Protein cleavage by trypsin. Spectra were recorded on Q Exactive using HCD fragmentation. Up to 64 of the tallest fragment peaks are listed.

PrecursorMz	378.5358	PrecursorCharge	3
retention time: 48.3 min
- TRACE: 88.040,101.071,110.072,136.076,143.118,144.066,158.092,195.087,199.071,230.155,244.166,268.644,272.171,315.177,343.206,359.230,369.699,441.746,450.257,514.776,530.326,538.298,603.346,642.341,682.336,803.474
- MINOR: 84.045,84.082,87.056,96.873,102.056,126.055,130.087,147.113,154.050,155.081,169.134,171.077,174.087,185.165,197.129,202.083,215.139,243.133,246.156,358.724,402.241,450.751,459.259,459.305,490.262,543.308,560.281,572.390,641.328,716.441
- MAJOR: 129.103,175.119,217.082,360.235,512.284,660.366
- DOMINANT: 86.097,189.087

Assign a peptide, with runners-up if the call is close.
SENSGSLVGKR
Reliability: secure

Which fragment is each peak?
84.045 is imm E-H2O; 84.082 is imm K-NH3; 86.097 is imm L/I; 87.056 is imm N; 102.056 is imm E; 158.092 is y1-NH3; 174.087 is int NS-CO; 175.119 is y1; 189.087 is a2; 199.071 is b2-H2O; 202.083 is int NS; 217.082 is b2; 230.155 is y4++; 343.206 is y3-NH3; 358.724 is y7++; 360.235 is y3; 402.241 is y8++; 450.257 is y9-H2O++; 450.751 is y9-NH3++; 459.259 is y9++; 459.305 is y4; 514.776 is y10-H2O++; 572.390 is y5; 716.441 is y7; 803.474 is y8

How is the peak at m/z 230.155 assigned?
The m/z 230.155 peak is y4++, meaning the last 4 residues (VGKR), charge 2+.